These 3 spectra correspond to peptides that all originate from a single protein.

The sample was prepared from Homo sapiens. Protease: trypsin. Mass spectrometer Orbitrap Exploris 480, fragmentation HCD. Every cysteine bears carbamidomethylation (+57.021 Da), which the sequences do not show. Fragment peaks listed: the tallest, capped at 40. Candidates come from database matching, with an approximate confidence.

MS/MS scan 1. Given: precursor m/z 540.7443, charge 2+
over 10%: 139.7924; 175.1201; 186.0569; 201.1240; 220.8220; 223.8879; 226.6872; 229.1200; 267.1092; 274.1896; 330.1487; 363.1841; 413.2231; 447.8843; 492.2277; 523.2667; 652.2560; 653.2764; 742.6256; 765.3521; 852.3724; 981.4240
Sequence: VESLCEGMR (confidence 99%)
Interpreted peaks: 175.1201: y1, 201.1240: a2, 229.1200: b2, 363.1841: y3, 492.2277: y4, 652.2560: y5, 765.3521: y6, 852.3724: y7, 981.4240: y8

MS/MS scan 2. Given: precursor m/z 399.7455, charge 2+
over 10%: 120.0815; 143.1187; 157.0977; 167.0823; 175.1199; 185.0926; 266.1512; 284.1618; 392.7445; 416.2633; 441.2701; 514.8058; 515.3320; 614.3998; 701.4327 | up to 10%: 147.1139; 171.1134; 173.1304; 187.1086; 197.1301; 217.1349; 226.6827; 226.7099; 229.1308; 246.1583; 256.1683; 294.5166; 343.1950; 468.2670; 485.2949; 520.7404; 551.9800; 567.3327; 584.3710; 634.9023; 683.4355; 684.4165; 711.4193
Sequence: PSVVGLAR (confidence 99%)
Interpreted peaks: 143.1187: int GL-CO, 157.0977: a2, 167.0823: b2-H2O, 171.1134: int GL, 175.1199: y1, 185.0926: b2, 187.1086: int SV, 229.1308: y2-NH3, 246.1583: y2, 256.1683: a3, 266.1512: b3-H2O, 284.1618: b3, 416.2633: y4, 515.3320: y5, 614.3998: y6, 701.4327: y7

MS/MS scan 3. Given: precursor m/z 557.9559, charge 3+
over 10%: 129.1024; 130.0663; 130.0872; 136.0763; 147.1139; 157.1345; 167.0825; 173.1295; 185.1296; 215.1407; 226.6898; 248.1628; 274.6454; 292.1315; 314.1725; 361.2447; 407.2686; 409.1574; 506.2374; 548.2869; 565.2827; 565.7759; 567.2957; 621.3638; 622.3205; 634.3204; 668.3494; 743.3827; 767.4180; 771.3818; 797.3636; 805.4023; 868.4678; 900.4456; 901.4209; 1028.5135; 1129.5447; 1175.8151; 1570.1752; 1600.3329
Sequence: KQYQAGQTVTCFLK (confidence 99%)
Interpreted peaks: 129.1024: y1-H2O, 130.0872: y1-NH3, 136.0763: imm. Y, 147.1139: y1, 274.6454: b4^2+, 407.2686: y3, 409.1574: int TCF, 548.2869: b4, 567.2957: y4, 668.3494: y5, 767.4180: y6, 868.4678: y7

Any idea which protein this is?
Protein RRP5 homolog (PDCD11, Q14690).